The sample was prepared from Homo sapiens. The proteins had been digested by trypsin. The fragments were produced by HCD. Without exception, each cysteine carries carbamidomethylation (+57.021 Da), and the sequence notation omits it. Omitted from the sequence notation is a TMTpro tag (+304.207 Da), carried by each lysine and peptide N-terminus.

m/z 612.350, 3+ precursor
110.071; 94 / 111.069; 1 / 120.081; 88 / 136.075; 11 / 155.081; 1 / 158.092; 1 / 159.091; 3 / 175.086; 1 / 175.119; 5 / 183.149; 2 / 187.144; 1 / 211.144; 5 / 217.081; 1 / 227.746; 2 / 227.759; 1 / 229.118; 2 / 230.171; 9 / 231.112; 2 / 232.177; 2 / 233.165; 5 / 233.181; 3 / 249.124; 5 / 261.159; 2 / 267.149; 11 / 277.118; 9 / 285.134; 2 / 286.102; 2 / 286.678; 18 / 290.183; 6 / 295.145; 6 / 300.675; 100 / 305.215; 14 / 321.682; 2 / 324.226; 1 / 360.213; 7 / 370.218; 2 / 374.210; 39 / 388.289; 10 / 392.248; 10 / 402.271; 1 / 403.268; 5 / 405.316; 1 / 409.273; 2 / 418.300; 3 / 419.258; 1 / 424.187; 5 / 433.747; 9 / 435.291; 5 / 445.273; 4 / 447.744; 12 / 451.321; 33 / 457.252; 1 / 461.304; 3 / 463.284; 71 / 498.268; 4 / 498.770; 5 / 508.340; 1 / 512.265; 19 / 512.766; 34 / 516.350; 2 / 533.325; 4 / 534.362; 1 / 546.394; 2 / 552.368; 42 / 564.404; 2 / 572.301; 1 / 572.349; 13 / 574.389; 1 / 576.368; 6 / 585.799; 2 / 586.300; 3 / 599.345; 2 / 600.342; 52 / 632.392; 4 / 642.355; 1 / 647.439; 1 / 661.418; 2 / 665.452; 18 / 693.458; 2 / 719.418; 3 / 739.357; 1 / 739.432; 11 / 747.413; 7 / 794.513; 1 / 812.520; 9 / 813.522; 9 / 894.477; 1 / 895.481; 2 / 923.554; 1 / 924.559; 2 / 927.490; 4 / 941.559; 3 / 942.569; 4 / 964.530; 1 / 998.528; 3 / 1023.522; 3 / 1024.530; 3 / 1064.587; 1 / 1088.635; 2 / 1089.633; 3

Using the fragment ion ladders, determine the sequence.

Precursor at m/z 612.350 and 3+, hence neutral mass 1834.028 Da.

y series (read from the C-terminus; start 19.018, water plus a proton):
y1 451.321: +432.303 = K(+304.21)
y2 552.368: +101.047 = T
y3 665.452: +113.084 = L/I
y4 812.520: +147.068 = F
y5 941.559: +129.039 = E
y6 1088.635: +147.076 = F
From the end of the y ladder to the whole peptide (MH+): 746.40 = a gap (residues unknown)

From the N-terminus, the b series, with one proton (1.007) as its origin:
b1 392.248: +391.241 = S with the terminal +304.21
b2 463.284: +71.036 = A
b3 600.342: +137.058 = H
b4 747.413: +147.071 = F
b5 894.477: +147.064 = F
b6 1023.522: +129.045 = E

The peptide comes out as SAHFFEFLTK, calculated mass 1834.027 Da. Telling L from I takes more than these masses.

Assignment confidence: very high
Ion assignments:
110.071 immonium H
120.081 immonium F
233.165 internal-FL-CO
249.124 internal-FE-CO
261.159 internal-FL
267.149 internal-FF-CO
277.118 internal-FE
285.134 internal-HF
295.145 internal-FF
300.675 b3++
305.215 tag ion
324.226 y3-H2O++
374.210 b4++
392.248 b1
424.187 internal-FFE
435.291 a2
445.273 b2-H2O
447.744 b5++
451.321 y1
463.284 b2
512.265 b6++
534.362 y2-H2O
552.368 y2
572.349 a3
585.799 b7++
600.342 b3
647.439 y3-H2O
665.452 y3
719.418 a4
747.413 b4
794.513 y4-H2O
812.520 y4
813.522 y4 13C
894.477 b5
923.554 y5-H2O
941.559 y5
1023.522 b6
1024.530 b6 13C
1088.635 y6